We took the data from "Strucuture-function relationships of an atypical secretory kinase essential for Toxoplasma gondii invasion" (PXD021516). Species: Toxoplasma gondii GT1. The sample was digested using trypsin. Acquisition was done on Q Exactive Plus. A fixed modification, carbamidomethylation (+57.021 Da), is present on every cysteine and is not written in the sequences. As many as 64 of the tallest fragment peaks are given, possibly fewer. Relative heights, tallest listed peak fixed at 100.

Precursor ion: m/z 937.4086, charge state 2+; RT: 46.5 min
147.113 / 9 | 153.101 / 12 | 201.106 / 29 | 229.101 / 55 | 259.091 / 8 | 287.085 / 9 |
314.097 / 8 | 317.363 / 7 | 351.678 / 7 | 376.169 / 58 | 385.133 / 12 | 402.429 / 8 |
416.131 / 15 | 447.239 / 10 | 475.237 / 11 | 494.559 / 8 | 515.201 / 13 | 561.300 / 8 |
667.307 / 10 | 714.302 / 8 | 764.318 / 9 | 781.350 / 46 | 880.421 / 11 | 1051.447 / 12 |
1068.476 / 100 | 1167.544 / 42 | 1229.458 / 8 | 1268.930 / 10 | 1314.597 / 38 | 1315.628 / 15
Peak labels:
1068.476,y9+
376.169,internal PMF
229.101,internal PM
781.350,y6+
1167.544,y10+
1314.597,y11+
201.106,internal PM-CO
1051.447,y9-NH3+
880.421,y7+
475.237,internal PMFV
667.307,y5+
764.318,y6-NH3+
147.113,y1+
314.097,b3-H2O+
Peptide: DDTPMFVMGVNNDQYK
Certainty: 90%
PTMs: none
Chemical formula: C80H120N20O28S2
Calculated mass: 1872.8022 Da
From protein: Glyceraldehyde-3-phosphate dehydrogenase (TGGT1_289690, S7UQ54)
Position in protein: 275-290
Organism: Toxoplasma gondii
Precursor neutral mass: 1872.803 Da
Residues the ladder does not order: D1-M5, M8-G9, N12-Y15